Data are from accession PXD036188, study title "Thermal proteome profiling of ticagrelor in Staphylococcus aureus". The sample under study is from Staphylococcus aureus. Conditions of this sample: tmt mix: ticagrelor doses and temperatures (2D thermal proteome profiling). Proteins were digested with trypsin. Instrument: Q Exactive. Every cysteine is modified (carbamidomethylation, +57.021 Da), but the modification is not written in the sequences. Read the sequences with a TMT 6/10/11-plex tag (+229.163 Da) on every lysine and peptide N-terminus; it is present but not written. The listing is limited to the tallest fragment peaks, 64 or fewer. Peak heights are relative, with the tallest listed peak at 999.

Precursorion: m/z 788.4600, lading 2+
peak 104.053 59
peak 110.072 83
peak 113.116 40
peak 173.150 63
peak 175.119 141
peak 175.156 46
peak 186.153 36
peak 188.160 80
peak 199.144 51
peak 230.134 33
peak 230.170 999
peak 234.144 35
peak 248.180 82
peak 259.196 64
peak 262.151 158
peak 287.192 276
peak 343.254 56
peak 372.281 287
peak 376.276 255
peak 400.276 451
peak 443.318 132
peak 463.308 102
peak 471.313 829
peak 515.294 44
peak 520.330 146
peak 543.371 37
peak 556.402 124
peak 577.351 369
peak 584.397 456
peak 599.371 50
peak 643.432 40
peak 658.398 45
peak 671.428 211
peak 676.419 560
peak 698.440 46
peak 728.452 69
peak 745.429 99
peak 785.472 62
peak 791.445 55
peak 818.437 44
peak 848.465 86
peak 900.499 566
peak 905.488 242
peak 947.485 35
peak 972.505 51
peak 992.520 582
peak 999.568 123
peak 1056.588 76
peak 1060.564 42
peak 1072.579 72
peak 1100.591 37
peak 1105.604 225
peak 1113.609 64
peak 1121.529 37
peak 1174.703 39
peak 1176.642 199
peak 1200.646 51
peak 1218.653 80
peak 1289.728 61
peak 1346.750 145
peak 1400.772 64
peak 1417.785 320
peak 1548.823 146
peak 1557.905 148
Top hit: GLAISGGDVGGSK
Confidence: high, 99%
Modifications: only the fixed ones; Mass error: +1.3 ppm; Share of listed intensity explained: 75%; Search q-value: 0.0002; Neutral mass: 1574.905 Da; Residues the ladder does not order: none
Fragment assignments: 230.170 -> tag ion | 259.196 -> a1 | 287.192 -> b1 | 372.281 -> a2 | 376.276 -> y1 | 400.276 -> b2 | 443.318 -> a3 | 463.308 -> y2 | 471.313 -> b3 | 520.330 -> y3 | 556.402 -> a4 | 577.351 -> y4 | 584.397 -> b4 | 643.432 -> a5 | 671.428 -> b5 | 676.419 -> y5 | 728.452 -> b6 | 785.472 -> b7 | 791.445 -> y6 | 848.465 -> y7 | 900.499 -> b8 | 905.488 -> y8 | 992.520 -> y9 | 999.568 -> b9 | 1056.588 -> b10 | 1105.604 -> y10 | 1113.609 -> b11 | 1176.642 -> y11 | 1200.646 -> b12 | 1289.728 -> y12